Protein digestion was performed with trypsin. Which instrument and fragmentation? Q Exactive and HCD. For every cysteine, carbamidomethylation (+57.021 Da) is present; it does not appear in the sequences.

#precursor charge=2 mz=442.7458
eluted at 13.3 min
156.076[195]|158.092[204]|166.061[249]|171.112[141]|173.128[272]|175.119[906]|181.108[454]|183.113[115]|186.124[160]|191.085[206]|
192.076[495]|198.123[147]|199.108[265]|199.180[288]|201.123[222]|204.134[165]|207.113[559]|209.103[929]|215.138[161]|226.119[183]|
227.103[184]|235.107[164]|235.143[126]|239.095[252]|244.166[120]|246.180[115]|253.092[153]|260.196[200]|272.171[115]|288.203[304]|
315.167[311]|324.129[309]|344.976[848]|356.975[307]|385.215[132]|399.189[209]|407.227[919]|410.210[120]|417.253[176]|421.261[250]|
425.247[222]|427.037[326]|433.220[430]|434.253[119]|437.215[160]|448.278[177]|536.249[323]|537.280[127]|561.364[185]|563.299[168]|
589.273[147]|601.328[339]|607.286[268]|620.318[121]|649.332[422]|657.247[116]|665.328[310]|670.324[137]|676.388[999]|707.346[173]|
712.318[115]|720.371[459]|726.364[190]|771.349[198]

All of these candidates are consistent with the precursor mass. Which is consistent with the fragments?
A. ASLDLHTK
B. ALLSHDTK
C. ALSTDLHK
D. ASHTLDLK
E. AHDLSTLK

Option E.

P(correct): 99%
Peaks accounted for: 181.108 is a_2 | 209.103 is b_2 | 260.196 is y_2 | 324.129 is b_3 | 407.227 is y_7²⁺ | 437.215 is b_4 | 448.278 is y_4 | 561.364 is y_5 | 607.286 is b_6-H2O | 676.388 is y_6 | 720.371 is b_7-H2O